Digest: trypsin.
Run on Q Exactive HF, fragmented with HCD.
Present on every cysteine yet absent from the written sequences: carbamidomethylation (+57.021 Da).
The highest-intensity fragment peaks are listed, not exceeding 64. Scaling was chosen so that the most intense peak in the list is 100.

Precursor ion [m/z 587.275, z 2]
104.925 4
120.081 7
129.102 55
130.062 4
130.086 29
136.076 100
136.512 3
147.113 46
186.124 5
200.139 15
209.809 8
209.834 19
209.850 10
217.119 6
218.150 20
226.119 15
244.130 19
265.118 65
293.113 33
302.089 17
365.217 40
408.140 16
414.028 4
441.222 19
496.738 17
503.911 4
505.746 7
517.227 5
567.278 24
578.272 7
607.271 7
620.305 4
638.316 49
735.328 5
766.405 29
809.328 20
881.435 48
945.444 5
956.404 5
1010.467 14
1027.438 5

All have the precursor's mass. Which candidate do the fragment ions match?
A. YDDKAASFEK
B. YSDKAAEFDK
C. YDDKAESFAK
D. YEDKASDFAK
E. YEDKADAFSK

D, i.e. YEDKASDFAK. How many b and y ions does each candidate match? 4 for A, 4 for B, 8 for C, 16 for D and 12 for E.

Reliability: 99%
Assigned peaks: y1 +K at 147.11; y2 +A at 218.15; y3 +F at 365.22; y5 +SD at 567.28; y6 +A at 638.32; y7 +K at 766.41; y8 +D at 881.44; y8^2 at 441.22; y9 +E at 1010.47; y9^2 at 505.75; b2 +YE at 293.11; b3 +D at 408.14; b5 +KA at 607.27; b7 +SD at 809.33; b8 +F at 956.40; b9 +A at 1027.44; y1-H2O at 129.10; y1-NH3 at 130.09; y2-H2O at 200.14; y6-H2O at 620.31; y9-H2O^2 at 496.74; a2 at 265.12; prec-H2O^2 at 578.27; internal-DK at 244.13; imm(F) at 120.08; imm(Y) at 136.08